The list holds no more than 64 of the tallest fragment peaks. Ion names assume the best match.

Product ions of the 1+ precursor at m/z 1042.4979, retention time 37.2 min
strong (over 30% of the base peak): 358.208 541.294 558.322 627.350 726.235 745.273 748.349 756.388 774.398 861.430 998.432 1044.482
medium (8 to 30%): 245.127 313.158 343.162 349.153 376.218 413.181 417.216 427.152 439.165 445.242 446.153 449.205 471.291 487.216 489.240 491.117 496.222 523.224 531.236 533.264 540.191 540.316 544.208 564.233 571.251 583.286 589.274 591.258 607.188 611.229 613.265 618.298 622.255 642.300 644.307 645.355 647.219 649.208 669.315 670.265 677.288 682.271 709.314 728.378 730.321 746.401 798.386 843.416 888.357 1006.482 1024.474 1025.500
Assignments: 245.127 [b2] | 358.208 [b3] | 471.291 [b4] | 540.316 [b5-H2O] | 558.322 [b5] | 627.350 [b6-H2O] | 645.355 [b6] | 746.401 [a7] | 756.388 [b7-H2O] | 774.398 [b7] | 798.386 [y7] | 843.416 [b8-H2O] | 861.430 [b8] | 1024.474 [prec-H2O]
Ranking:
1. PFIISSESY: confident
Formula: C49H71N9O16
Theoretical neutral mass: 1041.5019 Da
Precursor mass error: -10.8 ppm
Intensity explained: 31%
Backbone bonds with an ion: 7 of 8
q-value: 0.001
Protein match: DNA-dependent protein kinase catalytic subunit (PRKDC, P78527)
Position in protein: 3532-3540
Protein's organism: Homo sapiens
Precursor neutral mass: 1041.491 Da
Residues the ladder does not order: P1-F2

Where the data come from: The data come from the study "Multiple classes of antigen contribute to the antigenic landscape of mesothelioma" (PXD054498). The sample material stems from Homo sapiens. Conditions of this sample: material: pleural effusion cells; clinical group: epithelioid malignant pleural mesothelioma; extract: HLA class I peptides (W6/32 immunoprecipitation). Take into account that no protease digestion was applied to these peptides. For these measurements the instrument was Bruker Daltonics timsTOF series.